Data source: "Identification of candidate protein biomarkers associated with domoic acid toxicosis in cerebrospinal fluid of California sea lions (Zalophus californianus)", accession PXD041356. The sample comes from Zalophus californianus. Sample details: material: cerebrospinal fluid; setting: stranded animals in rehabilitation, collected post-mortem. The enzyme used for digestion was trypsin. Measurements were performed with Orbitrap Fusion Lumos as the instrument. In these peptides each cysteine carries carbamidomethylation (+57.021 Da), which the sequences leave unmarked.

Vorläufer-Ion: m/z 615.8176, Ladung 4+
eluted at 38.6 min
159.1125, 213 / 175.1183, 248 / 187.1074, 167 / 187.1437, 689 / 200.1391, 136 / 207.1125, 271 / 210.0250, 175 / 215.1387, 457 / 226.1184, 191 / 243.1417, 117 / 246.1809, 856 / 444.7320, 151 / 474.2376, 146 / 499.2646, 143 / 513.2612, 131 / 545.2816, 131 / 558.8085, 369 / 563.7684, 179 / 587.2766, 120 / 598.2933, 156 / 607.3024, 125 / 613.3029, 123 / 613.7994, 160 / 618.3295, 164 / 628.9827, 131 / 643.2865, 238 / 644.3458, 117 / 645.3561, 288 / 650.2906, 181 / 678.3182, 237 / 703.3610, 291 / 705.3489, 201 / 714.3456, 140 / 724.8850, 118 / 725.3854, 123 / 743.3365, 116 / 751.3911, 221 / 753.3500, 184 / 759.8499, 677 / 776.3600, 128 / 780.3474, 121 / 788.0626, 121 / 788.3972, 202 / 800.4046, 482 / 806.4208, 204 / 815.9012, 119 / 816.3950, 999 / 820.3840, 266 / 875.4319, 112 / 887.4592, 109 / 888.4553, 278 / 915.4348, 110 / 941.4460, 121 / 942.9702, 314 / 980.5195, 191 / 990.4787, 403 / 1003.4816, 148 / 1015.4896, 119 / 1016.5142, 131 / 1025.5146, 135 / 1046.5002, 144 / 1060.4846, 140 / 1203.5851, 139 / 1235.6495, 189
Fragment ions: {"y2": 246.1809, "y6": 751.3911, "y7": 888.4553, "y7++": 444.7320, "y8": 1025.5146, "y8++": 513.2612, "y10": 1235.6495, "y10++": 618.3295, "y13++": 724.8850, "y17++": 942.9702, "y17+++": 628.9827, "b2": 187.1074, "b7": 788.3972, "b8": 875.4319, "b11++": 563.7684, "b12++": 613.3029, "a2": 159.1125, "b12++ isotope": 613.7994, "y13++ isotope": 725.3854}
Possible identities:
1) VSFNKPDSHGGVPIHHYQVDVK: 99%
Modifications: none
Monoisotopic mass: 2459.2346 Da
Error: +2.7 ppm
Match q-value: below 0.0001
Protein's organism: Zalophus californianus
Observed mass: 2459.241 Da
Residues whose order the peaks leave open: V1-S2, F3-K5, P6-D7, P13-I14, Y17-D20, V21-K22